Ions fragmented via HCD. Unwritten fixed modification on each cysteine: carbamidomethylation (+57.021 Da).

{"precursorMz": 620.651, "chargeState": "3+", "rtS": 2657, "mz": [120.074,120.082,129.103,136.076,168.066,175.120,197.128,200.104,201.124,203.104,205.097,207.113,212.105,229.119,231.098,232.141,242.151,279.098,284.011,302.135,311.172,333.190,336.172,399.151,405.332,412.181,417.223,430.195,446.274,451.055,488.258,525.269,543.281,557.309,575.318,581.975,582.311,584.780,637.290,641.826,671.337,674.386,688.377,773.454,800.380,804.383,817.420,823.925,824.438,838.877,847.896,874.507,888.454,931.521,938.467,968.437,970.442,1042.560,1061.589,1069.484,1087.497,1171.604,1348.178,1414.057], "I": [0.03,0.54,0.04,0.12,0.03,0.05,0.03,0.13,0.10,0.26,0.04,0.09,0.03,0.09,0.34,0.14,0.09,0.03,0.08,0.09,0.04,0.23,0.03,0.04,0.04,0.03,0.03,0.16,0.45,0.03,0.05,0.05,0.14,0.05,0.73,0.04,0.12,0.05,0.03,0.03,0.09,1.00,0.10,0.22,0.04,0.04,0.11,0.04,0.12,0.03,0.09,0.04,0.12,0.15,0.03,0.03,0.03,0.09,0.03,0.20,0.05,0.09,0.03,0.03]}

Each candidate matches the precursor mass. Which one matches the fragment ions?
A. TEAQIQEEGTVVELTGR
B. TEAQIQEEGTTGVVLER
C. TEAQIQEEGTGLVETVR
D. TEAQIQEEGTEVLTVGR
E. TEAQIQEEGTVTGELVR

It's A: TEAQIQEEGTVVELTGR. Series b and y, matched ions: 16 for A, 11 for B, 11 for C, 12 for D and 12 for E.

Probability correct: 99%
Labelled peaks: 175.120 [y1+], 200.104 [int(AQ)], 201.124 [int(TV)], 203.104 [a2+], 229.119 [int(VE)], 231.098 [b2+], 232.141 [y2+], 242.151 [int(QI)], 302.135 [b3+], 333.190 [y3+], 412.181 [b4-H2O+], 430.195 [b4+], 446.274 [y4+], 525.269 [b5-H2O+], 543.281 [b5+], 557.309 [y5-H2O+], 575.318 [y5+], 671.337 [b6+], 674.386 [y6+], 773.454 [y7+], 800.380 [b7+], 874.507 [y8+], 931.521 [y9+], 968.437 [b9-H2O+], 1042.560 [y10-H2O+], 1069.484 [b10-H2O+], 1087.497 [b10+], 1171.604 [y11-H2O+]